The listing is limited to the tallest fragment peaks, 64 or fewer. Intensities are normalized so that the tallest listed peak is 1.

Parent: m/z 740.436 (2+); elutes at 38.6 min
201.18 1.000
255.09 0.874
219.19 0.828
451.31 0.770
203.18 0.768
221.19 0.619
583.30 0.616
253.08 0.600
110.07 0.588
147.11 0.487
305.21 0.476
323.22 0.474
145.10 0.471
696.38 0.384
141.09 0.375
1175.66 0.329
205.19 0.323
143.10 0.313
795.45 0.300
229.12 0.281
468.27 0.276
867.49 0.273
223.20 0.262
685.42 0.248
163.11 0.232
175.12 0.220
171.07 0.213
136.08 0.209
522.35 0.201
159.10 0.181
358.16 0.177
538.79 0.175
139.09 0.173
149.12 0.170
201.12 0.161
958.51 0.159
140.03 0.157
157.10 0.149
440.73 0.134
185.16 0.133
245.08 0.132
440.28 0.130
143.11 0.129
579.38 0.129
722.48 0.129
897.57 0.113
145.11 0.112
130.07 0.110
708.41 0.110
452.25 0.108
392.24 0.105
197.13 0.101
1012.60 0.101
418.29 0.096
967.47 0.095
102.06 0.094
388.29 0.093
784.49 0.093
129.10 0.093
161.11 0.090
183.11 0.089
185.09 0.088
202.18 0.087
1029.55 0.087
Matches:
1) [+304.2054]-YDLVYAK[+304.2054] | 99%
Mods: an iTRAQ 8-plex tag on the N-terminus and an iTRAQ 8-plex tag on K7
Molecular formula: C56[13C]14H110N14[15N]2O18
Theoretical neutral mass: 1478.8594 Da
Intensity explained: 24%
Backbone bonds with an ion: 6 of 6
Precursor neutral mass: 1478.857 Da
Specificity: one end was not made by the enzyme
Order not fixed by the main ion series: none
Matched peaks:
136.08  Imm-Y
305.21  whole tag
440.28  a1
451.31  y1
468.27  b1
522.35  y2
583.30  b2
685.42  y3
696.38  b3
784.49  y4
795.45  b4
897.57  y5
958.51  b5
1012.60  y6
1029.55  b6

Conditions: Sample source (organism): Penaeus vannamei. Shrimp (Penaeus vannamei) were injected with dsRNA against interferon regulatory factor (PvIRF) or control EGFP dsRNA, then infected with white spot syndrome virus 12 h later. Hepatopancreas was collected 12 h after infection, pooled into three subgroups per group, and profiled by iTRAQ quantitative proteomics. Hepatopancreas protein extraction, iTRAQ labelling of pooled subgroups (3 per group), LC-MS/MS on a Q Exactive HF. The sample: material: hepatopancreas; treatment: white spot syndrome virus infection; time: 12 h post infection. Proteins were digested with trypsin. For these measurements the instrument was Q Exactive HF.